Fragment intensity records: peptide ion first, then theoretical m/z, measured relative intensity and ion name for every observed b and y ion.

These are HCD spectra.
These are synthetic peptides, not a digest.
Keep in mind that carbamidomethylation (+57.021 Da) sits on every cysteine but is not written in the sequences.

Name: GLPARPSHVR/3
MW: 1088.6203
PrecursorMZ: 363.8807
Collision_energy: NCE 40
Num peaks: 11
171.113 13 b2+
175.119 99 y1+
206.127 5 y3++
274.187 14 y2+
298.169 15 y5++
376.220 8 y6++
411.246 7 y3+
411.738 100 y7++
460.265 73 y8++
498.278 10 y4+
595.331 90 y5+

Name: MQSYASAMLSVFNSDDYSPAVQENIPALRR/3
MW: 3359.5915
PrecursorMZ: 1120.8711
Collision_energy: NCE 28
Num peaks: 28
175.119 29 y1+
260.106 100 b2+
306.701 7 y5++
347.138 44 b3+
420.264 7 y7++
484.785 7 y8++
548.815 14 y9++
581.239 5 b5+
612.394 10 y5+
682.394 19 y12++
725.910 12 y13++
739.308 11 b7+
807.442 100 y14++
864.955 54 y15++
922.469 13 y16++
965.984 16 y17++
1023.006 15 y18++
1146.074 24 y20++
1189.590 59 y21++
1246.132 42 y22++
1311.653 38 y23++
1347.171 26 y24++
1363.781 6 y12+
1390.687 44 y25++
1426.206 28 y26++
1507.737 13 y27++
1551.253 25 y28++
1613.876 11 y14+

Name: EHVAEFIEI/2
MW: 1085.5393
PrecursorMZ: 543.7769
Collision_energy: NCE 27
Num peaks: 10
132.102 46 y1+
261.145 9 y2+
267.109 10 b2+
366.177 11 b3+
437.214 5 b4+
521.297 6 y4+
566.257 28 b5+
713.325 100 b6+
826.409 48 b7+
955.452 30 b8+

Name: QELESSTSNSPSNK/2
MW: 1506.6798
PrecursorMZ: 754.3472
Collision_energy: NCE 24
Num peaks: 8
258.108 23 b2+
445.241 31 y4+
500.235 22 b4+
834.395 32 y8+
921.427 32 y9+
1008.459 100 y10+
1137.502 47 y11+
1250.586 35 y12+

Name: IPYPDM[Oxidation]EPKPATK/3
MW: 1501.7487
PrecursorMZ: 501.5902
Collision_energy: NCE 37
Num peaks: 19
147.113 15 y1+
211.144 10 b2+
248.160 14 y2+
319.198 4 y3+
321.203 4 y6++
374.207 1 b3+
416.250 47 y4+
459.242 10 y8++
516.755 12 y9++
544.345 5 y5+
565.282 100 y10++
641.398 48 y6+
646.813 16 y11++
695.340 1 y12++
770.441 8 y7+
862.365 1 b7+
917.476 10 y8+
1032.503 13 y9+
1129.556 9 y10+

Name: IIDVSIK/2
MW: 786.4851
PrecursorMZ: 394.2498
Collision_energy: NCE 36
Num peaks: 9
147.113 100 y1+
227.175 11 b2+
260.197 48 y2+
342.202 8 b3+
347.229 92 y3+
446.297 94 y4+
528.303 4 b5+
561.324 65 y5+
674.408 36 y6+

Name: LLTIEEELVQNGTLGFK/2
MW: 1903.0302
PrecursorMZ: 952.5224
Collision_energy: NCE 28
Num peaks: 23
147.113 19 y1+
227.175 50 b2+
294.181 11 y2+
328.223 71 b3+
351.203 48 y3+
464.287 17 y4+
565.334 8 y5+
570.350 16 b5+
622.356 32 y6+
699.392 12 b6+
736.399 62 y7+
828.435 35 b7+
864.457 87 y8+
941.519 18 b8+
963.526 100 y9+
1040.587 11 b9+
1076.610 52 y10+
1168.646 13 b10+
1205.652 35 y11+
1334.695 49 y12+
1463.738 62 y13+
1576.822 9 y14+
1677.869 11 y15+